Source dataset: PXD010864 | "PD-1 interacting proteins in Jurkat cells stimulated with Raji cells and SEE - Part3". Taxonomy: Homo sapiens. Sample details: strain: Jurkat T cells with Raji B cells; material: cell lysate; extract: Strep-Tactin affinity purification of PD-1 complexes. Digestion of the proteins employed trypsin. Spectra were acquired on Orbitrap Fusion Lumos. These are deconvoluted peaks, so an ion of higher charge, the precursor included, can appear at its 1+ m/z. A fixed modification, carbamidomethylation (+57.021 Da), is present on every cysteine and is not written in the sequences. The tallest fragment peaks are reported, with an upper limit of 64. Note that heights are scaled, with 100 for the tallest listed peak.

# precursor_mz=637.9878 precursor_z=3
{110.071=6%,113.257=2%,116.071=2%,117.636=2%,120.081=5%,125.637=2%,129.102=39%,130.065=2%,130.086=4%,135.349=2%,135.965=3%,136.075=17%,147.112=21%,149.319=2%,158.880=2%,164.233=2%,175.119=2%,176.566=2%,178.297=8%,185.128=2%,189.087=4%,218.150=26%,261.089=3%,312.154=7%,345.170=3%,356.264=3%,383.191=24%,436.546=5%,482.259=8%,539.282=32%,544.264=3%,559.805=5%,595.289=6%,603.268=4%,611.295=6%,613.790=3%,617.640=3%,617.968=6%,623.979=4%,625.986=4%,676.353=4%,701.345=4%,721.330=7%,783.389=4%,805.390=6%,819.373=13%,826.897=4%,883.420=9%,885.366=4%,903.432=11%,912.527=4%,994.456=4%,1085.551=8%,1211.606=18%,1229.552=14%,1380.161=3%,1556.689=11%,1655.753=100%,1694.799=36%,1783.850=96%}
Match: KKVDDDLGTIESLEEAK, carrying a sodium ion in place of a proton (+21.982 Da) at an undetermined site
ID confidence: fairly confident
Next best: nothing close
Organism: Homo sapiens
Fragment matches:
| m/z | ion |
|---|---|
| 129.102 | b2++ |
| 130.086 | y1-NH3 |
| 147.112 | y1 |
| 218.150 | y2 |
| 356.264 | b3 |
| 595.289 | y16+++ |
| 611.295 | y5 |
| 701.345 | b6 |
| 721.330 | y13++ |
| 783.389 | b14++ |
| 819.373 | y15-H2O++ |
| 883.420 | b16++ |
| 1211.606 | y11 |
| 1556.689 | y14 |
| 1655.753 | y15 |
| 1694.799 | b15 |
| 1783.850 | y16 |